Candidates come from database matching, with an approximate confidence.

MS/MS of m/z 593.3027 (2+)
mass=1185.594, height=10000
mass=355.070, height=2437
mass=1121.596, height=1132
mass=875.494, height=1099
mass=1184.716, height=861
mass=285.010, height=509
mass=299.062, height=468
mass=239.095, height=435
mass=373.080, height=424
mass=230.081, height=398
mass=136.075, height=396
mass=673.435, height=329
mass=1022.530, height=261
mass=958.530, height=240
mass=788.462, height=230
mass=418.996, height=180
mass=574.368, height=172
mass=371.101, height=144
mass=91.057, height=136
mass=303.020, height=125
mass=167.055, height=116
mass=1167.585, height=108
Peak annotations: Imm-Y 136.075; y5 574.368; y6 673.435; y7 788.462; y8 875.494; y9-CH4SO 958.530; y9 1022.530; p 1185.594
Rank 1: YM(ox)SDVKRISA (0.90)
Mods: oxidation on M2
Monoisotopic mass: 1184.5860 Da
Precursor error: +4.1 ppm
Share of listed intensity explained: 63%
Bond coverage: 5 of 9
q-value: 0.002
Taxon: Homo sapiens
Order taken from the database: K6-A10

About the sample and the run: Species sampled: Homo sapiens. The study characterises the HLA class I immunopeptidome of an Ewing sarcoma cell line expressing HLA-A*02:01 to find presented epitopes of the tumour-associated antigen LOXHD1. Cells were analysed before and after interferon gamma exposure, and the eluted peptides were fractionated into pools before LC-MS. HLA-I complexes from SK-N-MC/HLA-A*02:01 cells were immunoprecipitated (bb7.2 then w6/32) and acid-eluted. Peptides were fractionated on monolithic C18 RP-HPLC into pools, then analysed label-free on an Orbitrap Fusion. Recorded for this sample: run type: fraction series; strain: SK-N-MC expressing HLA-A*02:01; material: cells; health: Ewing sarcoma; treatment: untreated; extract: HLA class I peptides (bb7.2 immunoprecipitation); fraction: 3. Was there a digestion step? No, the peptides were measured without protease treatment. The experiment used Orbitrap Fusion as its mass spectrometer.